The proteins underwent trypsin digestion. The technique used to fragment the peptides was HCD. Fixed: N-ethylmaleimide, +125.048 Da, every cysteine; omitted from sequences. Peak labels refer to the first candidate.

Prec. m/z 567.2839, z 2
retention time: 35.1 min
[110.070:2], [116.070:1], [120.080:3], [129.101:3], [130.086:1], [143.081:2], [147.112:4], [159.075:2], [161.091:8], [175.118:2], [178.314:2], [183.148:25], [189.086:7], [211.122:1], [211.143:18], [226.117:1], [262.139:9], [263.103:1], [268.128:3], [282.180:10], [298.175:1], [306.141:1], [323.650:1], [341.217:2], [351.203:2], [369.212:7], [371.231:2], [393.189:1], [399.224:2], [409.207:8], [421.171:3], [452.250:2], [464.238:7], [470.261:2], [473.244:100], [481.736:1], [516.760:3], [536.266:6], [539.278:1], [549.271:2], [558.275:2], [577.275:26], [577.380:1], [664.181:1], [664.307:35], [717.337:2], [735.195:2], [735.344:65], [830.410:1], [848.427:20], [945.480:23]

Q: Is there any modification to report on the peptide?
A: No, none to report.

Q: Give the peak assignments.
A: 175.118: y1; 393.189: y3; 577.275: y5; 664.307: y6; 735.344: y7; 848.427: y8; 945.480: y9; 473.244: y9++; 516.760: y10++; 189.086: b2; 399.224: b4; 470.261: b5; 323.650: y6-H2O++; 717.337: y7-H2O; 830.410: y8-H2O; 464.238: y9-H2O++; 268.128: b3-H2O; 452.250: b5-H2O; 539.278: b6-H2O; 161.091: a2; 371.231: a4; 558.275: prec-H2O++; 159.075: AS internal; 183.148: PL-CO internal; 211.143: PL internal; 282.180: PLA internal; 298.175: SPL internal; 369.212: SPLA internal

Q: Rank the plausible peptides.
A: TSPLASPSMSR [99%]

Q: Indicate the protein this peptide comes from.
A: Uncharacterized protein (FGENESH: predicted gene_2.486, A0A0K3CE51, Rhodotorula toruloides), residues 205 to 215; the same sequence is also encoded elsewhere (other genes: 2).

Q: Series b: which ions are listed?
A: b2, b4 and b5.

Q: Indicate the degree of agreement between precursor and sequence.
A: By calculation the m/z is 567.2846, which means an error of -1.2 ppm.

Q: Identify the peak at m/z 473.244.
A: m/z 473.244 = y9++; the last 9 residues (PLASPSMSR), charge 2+.